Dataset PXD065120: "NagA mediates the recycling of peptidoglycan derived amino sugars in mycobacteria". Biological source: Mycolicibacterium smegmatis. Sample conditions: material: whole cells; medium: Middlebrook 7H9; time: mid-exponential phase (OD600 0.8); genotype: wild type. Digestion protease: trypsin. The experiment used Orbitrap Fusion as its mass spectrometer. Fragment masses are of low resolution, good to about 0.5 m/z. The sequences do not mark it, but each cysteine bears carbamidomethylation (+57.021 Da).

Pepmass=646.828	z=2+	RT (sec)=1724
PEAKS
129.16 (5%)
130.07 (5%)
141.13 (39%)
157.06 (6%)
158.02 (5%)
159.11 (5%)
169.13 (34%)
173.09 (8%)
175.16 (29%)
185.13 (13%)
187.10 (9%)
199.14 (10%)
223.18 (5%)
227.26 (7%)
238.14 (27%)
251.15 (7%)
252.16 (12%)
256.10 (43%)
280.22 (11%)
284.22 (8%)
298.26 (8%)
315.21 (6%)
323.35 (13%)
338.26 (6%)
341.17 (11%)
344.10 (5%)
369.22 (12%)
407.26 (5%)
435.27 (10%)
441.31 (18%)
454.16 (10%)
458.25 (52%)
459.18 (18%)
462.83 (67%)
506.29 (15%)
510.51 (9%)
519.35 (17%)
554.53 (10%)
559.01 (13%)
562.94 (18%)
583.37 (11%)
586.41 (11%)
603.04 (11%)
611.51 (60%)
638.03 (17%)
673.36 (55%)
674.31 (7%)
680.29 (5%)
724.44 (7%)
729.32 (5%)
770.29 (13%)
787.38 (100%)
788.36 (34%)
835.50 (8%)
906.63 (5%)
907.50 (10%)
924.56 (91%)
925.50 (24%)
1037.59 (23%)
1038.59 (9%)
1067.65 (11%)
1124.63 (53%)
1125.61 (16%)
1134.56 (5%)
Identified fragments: 175.16 is y1 | 458.25 is y3 | 586.41 is y4 | 673.36 is y5 | 787.38 is y6 | 924.56 is y7 | 462.83 is y7^2 | 1037.59 is y8 | 519.35 is y8^2 | 1124.63 is y9 | 562.94 is y9^2 | 611.51 is y10^2 | 169.13 is b2 | 256.10 is b3 | 369.22 is b4 | 506.29 is b5 | 835.50 is b8 | 157.06 is y1-H2O | 344.10 is y2-NH3 | 441.31 is y3-NH3 | 770.29 is y6-NH3 | 907.50 is y7-NH3 | 238.14 is b3-H2O | 141.13 is a2 | 341.17 is a4 | 638.03 is prec-H2O^2 | 459.18 is y3 iso1 | 674.31 is y5 iso1 | 788.36 is y6 iso1 | 925.50 is y7 iso1 | 1038.59 is y8 iso1 | 1125.61 is y9 iso1
Putative peptide: APSLHNSQPWR
Confidence in the match: 99%
Modified residues: none | Formula: C57H85N19O16 | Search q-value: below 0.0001